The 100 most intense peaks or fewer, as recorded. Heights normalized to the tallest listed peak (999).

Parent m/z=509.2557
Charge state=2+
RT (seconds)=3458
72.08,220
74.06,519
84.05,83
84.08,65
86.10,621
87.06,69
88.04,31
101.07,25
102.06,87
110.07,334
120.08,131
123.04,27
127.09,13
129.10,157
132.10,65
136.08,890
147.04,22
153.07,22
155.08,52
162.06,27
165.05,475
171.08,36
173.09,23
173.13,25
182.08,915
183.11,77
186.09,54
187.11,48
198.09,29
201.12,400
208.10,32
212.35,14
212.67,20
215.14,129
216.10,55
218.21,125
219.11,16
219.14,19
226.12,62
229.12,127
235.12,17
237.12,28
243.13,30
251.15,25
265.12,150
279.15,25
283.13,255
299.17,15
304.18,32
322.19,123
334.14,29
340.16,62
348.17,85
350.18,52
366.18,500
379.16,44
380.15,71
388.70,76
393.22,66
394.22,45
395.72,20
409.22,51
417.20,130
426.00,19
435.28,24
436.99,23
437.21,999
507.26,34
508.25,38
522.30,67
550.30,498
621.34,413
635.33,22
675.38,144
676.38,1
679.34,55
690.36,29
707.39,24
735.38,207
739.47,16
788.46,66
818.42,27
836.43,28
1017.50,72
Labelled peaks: 182.08 (y1), 283.13 (y2), 229.12 (b2), 366.18 (b3), 437.21 (b4), 219.11 (b4++), 550.30 (b5), 621.34 (b6), 735.38 (b7), 836.43 (b8), 265.12 (y2-H2O), 379.16 (y3-H2O), 380.15 (y3-NH3), 348.17 (b3-H2O), 818.42 (b8-H2O), 88.04 (a1), 201.12 (a2), 409.22 (a4), 522.30 (a5), 1017.50 (precursor), 186.09 (internal-AN), 198.09 (internal-NT-H2O), 216.10 (internal-NT), 251.15 (internal-IH), 299.17 (internal-IAN), 322.19 (internal-IHA), 74.06 (immonium T), 86.10 (immonium L/I), 87.06 (immonium N), 110.07 (immonium H), 136.08 (immonium Y)
ID: DIHAIANTY
Probability correct: 0.99
PTMs: none
Elemental formula: C45H68N12O15
Intensity explained: 71%
Cleavages seen: 7 of 8
Organism: Homo sapiens
Neutral mass: 1016.497 Da

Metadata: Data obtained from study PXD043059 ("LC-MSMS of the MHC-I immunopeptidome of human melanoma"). Taxonomy: Homo sapiens. Experimental condition: extract: MHC class I immunoprecipitated peptides. The experiment did not involve protease digestion of the sample. The mass spectrometer used for acquisition was orbitrap.